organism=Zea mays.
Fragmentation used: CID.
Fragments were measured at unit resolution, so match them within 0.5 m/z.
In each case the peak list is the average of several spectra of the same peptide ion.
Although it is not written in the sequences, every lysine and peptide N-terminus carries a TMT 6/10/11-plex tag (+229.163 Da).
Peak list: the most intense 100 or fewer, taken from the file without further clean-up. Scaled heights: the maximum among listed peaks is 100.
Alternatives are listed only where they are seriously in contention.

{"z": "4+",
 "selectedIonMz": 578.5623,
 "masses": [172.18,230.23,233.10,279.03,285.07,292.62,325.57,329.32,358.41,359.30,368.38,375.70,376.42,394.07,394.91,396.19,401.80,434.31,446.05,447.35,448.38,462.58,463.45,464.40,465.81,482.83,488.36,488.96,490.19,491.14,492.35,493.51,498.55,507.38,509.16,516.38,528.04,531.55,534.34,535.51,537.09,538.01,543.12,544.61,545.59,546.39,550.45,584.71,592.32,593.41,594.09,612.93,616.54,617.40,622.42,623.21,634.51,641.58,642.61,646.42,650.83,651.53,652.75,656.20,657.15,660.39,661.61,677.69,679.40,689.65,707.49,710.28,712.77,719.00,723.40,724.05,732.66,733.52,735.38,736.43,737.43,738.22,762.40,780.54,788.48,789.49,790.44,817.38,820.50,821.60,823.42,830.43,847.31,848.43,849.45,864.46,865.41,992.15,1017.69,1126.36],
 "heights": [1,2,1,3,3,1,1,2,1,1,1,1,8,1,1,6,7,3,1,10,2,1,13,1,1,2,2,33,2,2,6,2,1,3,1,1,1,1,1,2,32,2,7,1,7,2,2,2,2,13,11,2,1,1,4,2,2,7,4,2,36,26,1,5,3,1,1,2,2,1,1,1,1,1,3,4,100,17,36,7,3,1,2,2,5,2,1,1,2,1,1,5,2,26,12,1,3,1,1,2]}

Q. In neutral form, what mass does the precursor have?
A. It is 2310.220 Da, since (m/z − 1.00728) × 4 gives that value.

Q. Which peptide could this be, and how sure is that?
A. VYADGIYDLFHFGHAK
Estimated confidence: firm, 99%

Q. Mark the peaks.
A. y1 at 376.42; y2 at 447.35; y2 iso1 at 448.38; y6++ at 463.45; y10+++ at 488.96; b2 at 492.35; b2 iso1 at 493.51; y7++ at 537.09; y8++ at 593.41; y4 at 641.58; y4 iso1 at 642.61; y9++ at 650.83; y10-H2O++ at 723.40; y10++ at 732.66; b5 at 735.38; b5 iso1 at 736.43; y5 at 788.48; y5 iso1 at 789.49; b6-H2O at 830.43; b6 at 848.43; b6 iso1 at 849.45